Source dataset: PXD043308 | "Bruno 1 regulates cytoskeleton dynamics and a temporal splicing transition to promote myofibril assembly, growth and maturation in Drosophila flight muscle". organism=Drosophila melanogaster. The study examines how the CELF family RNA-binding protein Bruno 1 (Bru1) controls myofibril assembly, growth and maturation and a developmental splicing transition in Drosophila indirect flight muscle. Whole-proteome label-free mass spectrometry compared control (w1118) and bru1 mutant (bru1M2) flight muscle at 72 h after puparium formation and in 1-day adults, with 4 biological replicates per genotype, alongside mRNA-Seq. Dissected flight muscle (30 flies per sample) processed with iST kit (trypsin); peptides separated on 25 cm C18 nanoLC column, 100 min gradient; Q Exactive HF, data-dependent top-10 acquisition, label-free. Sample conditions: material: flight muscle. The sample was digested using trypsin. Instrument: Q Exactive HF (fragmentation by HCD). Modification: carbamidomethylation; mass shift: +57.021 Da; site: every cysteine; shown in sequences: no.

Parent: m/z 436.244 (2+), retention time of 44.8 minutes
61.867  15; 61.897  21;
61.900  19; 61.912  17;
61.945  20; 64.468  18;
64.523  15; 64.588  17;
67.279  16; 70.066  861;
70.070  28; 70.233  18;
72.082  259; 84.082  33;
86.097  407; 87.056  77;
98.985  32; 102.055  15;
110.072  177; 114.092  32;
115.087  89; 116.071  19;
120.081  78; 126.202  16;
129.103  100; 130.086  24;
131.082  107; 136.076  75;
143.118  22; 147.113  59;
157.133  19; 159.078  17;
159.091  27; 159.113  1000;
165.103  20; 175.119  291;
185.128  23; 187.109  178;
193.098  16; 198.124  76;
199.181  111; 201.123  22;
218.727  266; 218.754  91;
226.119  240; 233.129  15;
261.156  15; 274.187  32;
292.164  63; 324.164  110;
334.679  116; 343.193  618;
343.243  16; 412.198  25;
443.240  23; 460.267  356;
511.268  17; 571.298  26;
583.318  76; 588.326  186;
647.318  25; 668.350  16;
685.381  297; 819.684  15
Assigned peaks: [(175.119, "y1"), (274.187, "y2"), (460.267, "y3"), (588.326, "y4"), (685.381, "y5"), (343.193, "y5^2+"), (187.109, "b2"), (443.240, "y3-NH3"), (571.298, "y4-NH3"), (668.350, "y5-NH3"), (334.679, "y5-NH3^2+"), (159.113, "a2"), (198.124, "internal PQ-CO"), (226.119, "internal PQ"), (412.198, "internal PQW"), (511.268, "internal VPQW"), (70.066, "P immonium"), (72.082, "V immonium"), (159.091, "W immonium")]
Ranked matches:
1. SVPQWVR, probability 0.99
Mods: none
Molecular formula: C40H62N12O10
Calculated mass: 870.4712 Da
Share of listed intensity explained: 65%
Bonds covered: 5 of 6
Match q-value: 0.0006